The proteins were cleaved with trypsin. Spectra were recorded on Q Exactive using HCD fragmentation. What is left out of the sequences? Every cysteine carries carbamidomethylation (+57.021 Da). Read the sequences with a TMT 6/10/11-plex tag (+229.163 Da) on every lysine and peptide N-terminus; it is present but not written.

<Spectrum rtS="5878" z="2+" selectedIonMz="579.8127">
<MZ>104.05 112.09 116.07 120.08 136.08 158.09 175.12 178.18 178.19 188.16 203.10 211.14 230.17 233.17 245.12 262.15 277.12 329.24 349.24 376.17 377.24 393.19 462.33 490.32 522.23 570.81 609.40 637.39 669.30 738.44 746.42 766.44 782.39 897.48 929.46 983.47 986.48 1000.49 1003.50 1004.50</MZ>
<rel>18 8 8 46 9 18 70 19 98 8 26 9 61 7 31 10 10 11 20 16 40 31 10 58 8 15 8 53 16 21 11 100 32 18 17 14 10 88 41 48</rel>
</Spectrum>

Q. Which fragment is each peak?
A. imm(M) at 104.05; imm(R-NH3) at 112.09; imm(F) at 120.08; y1-NH3 at 158.09; y1 at 175.12; intact tag at 230.17; y2-NH3 at 245.12; y2 at 262.15; internal FE at 277.12; a1 at 349.24; y3-NH3 at 376.17; b1 at 377.24; y3 at 393.19; a2 at 462.33; b2 at 490.32; y4 at 522.23; parent-H2O^2 at 570.81; a3 at 609.40; b3 at 637.39; y5 at 669.30; a4 at 738.44; b4 at 766.44; y6 at 782.39; b5 at 897.48

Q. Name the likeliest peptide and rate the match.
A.
- FLFEMSR: almost certain

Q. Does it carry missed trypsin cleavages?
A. There are none.

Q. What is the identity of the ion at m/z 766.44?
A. The m/z 766.44 peak is b4, meaning the first 4 residues (FLFE), charge 1+.

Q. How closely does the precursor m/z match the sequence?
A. The theoretical m/z is 579.8126, which gives an error of +0.2 ppm.

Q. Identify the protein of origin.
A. Disheveled-associated activator of morphogenesis 1 (DAAM1, Q9Y4D1), residues 760 to 766.